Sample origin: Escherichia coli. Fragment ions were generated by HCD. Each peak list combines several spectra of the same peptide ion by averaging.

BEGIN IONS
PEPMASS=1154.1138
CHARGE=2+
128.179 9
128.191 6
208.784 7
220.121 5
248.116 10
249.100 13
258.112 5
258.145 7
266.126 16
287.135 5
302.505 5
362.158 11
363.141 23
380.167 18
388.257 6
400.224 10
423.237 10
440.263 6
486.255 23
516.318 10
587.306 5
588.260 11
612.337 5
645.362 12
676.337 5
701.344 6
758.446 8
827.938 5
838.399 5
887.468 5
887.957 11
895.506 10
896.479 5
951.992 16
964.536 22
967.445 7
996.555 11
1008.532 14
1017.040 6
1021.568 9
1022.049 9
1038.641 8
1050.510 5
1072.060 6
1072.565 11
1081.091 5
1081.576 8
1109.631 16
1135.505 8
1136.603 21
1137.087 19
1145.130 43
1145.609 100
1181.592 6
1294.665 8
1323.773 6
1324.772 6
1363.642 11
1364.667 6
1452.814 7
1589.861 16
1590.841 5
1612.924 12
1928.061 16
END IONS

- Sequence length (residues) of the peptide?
  Its length is 19 residues.

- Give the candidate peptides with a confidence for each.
  QHNPQLHETLLTHLEQLQK
Certainty: confident
Also possible: none

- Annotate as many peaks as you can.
  388.257 [y3+], 516.318 [y4+], 645.362 [y5+], 758.446 [y6+], 895.506 [y7+], 996.555 [y8+], 1109.631 [y9+], 1323.773 [y11+], 1452.814 [y12+], 1589.861 [y13+], 1928.061 [y16+], 964.536 [y16++], 1021.568 [y17++], 266.126 [b2+], 380.167 [b3+], 896.479 [b15++], 1017.040 [b17++], 258.145 [y2-NH3+], 1081.576 [y18-NH3++], 248.116 [b2-H2O+], 249.100 [b2-NH3+], 362.158 [b3-H2O+], 363.141 [b3-NH3+], 588.260 [b5-NH3+], 701.344 [b6-NH3+], 838.399 [b7-NH3+], 967.445 [b8-NH3+], 1181.592 [b10-NH3+], 1294.665 [b11-NH3+], 887.468 [b15-H2O++], 887.957 [b15-NH3++], 951.992 [b16-NH3++], 1008.532 [b17-NH3++], 1072.060 [b18-H2O++], 1072.565 [b18-NH3++], 1145.130 [p-H2O++], 1145.609 [p-NH3++], 258.112 [int(EQ)], 1324.772 [y11+ iso1], 1590.841 [y13+ iso1]

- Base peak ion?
  The ion at m/z 1145.609 is p-NH3++, corresponding to the whole peptide after loss of ammonia.

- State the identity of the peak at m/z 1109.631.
  m/z 1109.631 is labelled y9+, which refers to the last 9 residues (LTHLEQLQK), charge 1+.

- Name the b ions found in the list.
  b2, b3, b15 and b17.